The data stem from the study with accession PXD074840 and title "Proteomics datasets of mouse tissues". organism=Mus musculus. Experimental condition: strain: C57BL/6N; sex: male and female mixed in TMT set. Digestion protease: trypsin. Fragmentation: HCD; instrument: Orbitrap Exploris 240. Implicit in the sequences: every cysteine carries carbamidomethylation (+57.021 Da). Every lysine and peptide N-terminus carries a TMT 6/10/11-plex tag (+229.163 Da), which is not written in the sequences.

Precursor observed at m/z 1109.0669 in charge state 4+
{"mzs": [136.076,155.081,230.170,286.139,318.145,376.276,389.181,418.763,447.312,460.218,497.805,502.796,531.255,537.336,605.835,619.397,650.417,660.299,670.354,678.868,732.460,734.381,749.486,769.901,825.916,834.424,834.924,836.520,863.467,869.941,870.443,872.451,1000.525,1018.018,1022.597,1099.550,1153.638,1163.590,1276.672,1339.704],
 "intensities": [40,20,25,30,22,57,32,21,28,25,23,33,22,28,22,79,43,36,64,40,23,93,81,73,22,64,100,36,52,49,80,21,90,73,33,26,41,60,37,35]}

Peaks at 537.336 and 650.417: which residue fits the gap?
Peak-to-peak difference 113.081; matches leucine or isoleucine (L/I), residue mass 113.084.

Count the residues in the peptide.
37 residues in total.

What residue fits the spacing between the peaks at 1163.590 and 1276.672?
A residue mass of 113.084, that of leucine or isoleucine (L/I), matches the observed gap of 113.082.

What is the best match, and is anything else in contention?
LGHLVSWMGEQAEALGVEVYPGYAAAEVLYHEDGSVK (near certain, 99%)

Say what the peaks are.
136.076: imm Y, 155.081: PG internal, 230.170: cleaved tag, 286.139: GVE internal, 318.145: YPG internal, 376.276: y1, 389.181: PGYA internal, 418.763: b6^2+, 460.218: PGYAA internal, 502.796: b7-H2O^2+, 531.255: PGYAAA internal, 537.336: b3, 605.835: b9^2+, 619.397: y4, 650.417: b4, 670.354: b10^2+, 734.381: b11^2+, 749.486: b5, 769.901: b12^2+, 825.916: b13-NH3^2+, 834.424: b13^2+, 834.924: b13^2+ 13C, 836.520: b6, 863.467: y6, 869.941: b14^2+, 870.443: b14^2+ 13C, 1000.525: y7, 1018.018: y17^2+, 1022.597: b7, 1099.550: y18^2+, 1153.638: b8, 1163.590: y8, 1276.672: y9, 1339.704: b10

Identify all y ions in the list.
y1, y4, y6, y7, y8, y9, y17 and y18.

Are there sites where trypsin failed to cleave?
None present.

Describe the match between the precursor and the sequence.
The expected m/z is 1109.0687, making the error -1.6 ppm.

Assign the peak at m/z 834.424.
The ion b13^2+ accounts for m/z 834.424: the first 13 residues (LGHLVSWMGEQAE), charge 2+.